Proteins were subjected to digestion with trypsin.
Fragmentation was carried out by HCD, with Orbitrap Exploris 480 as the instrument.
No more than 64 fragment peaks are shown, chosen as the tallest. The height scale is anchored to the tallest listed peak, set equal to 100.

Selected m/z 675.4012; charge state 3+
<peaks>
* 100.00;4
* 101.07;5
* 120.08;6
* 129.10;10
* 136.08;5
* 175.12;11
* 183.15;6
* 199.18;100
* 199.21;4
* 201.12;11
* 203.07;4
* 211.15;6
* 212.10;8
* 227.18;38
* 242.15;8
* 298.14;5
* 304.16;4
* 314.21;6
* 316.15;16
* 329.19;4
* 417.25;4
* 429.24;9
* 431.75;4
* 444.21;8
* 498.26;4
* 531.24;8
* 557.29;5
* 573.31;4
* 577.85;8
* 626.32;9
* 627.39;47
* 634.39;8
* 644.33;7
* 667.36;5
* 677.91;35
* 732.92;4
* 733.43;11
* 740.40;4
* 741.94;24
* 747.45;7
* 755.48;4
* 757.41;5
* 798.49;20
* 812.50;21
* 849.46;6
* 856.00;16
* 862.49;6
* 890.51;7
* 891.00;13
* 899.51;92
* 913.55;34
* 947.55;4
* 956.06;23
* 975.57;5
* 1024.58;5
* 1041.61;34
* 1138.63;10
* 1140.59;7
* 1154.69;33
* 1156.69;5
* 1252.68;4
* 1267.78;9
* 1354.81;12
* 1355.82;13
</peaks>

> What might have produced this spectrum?
ILSDLQSLLQTGKPLLER
How sure: 99%

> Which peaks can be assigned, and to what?
175.12 y1, 304.16 y2, 417.25 y3, 627.39 y5, 755.48 y6, 812.50 y7, 913.55 y8, 1041.61 y9, 1154.69 y10, 577.85 y10++, 1267.78 y11, 634.39 y11++, 1354.81 y12, 677.91 y12++, 741.94 y13++, 798.49 y14++, 856.00 y15++, 899.51 y16++, 956.06 y17++, 227.18 b2, 314.21 b3, 429.24 b4, 757.41 b7, 1024.58 y9-NH3, 890.51 y16-H2O++, 891.00 y16-NH3++, 1252.68 b12-NH3, 199.18 a2, 183.15 internal PL-CO, 201.12 internal LS, 203.07 internal SD, 211.15 internal PL, 242.15 internal LQ, 298.14 internal LSD-H2O, 316.15 internal LSD, 329.19 internal LQS, 444.21 internal SDLQ, 101.07 imm Q, 1355.82 y12 M+1

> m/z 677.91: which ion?
At m/z 677.91: y12++, corresponding to the last 12 residues (SLLQTGKPLLER), charge 2+.